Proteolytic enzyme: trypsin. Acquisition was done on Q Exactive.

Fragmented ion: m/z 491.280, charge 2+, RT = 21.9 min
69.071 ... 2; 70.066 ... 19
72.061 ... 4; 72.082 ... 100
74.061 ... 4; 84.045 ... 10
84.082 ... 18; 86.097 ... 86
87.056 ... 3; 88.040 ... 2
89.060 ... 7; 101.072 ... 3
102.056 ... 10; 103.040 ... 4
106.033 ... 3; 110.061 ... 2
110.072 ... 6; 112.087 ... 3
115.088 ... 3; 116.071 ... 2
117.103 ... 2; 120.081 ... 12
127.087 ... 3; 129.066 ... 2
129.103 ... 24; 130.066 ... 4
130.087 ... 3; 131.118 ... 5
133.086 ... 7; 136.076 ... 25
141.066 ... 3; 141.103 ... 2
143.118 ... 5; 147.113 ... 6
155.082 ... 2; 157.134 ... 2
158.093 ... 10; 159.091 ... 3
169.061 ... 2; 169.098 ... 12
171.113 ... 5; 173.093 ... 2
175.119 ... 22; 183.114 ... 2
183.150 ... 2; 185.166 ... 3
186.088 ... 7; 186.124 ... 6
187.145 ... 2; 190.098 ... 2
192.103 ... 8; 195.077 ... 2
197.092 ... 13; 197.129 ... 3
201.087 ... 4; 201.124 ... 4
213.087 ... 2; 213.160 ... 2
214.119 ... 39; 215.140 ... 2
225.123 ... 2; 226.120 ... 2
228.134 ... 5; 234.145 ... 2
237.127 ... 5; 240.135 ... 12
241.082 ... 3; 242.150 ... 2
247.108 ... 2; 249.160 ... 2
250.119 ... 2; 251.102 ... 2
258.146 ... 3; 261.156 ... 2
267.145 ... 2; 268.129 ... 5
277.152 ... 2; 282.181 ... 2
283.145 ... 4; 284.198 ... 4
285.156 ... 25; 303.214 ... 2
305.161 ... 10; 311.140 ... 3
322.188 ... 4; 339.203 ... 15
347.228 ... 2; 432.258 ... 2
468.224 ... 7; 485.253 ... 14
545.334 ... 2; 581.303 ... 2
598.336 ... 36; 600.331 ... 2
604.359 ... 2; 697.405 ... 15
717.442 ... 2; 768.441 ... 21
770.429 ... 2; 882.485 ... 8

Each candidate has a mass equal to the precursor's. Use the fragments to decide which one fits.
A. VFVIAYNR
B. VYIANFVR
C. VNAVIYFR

Final answer: C, VNAVIYFR.

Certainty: 99%
Explained peaks: imm. V at 72.082; imm. L/I at 86.097; imm. N at 87.056; imm. R-17 at 112.087; imm. F at 120.081; imm. Y at 136.076; int AV-28 at 143.118; y1-17 at 158.093; int AV at 171.113; y1 at 175.119; int VI-28 at 185.166; int NA at 186.088; a2 at 186.124; b2-17 at 197.092; int VI at 213.160; b2 at 214.119; b3-18 at 267.145; b3-17 at 268.129; int YF-28 at 283.145; int AVI at 284.198; b3 at 285.156; y2-17 at 305.161; int YF at 311.140; y2 at 322.188; y3-17 at 468.224; y3 at 485.253; y4 at 598.336; y5 at 697.405; y6 at 768.441; y7 at 882.485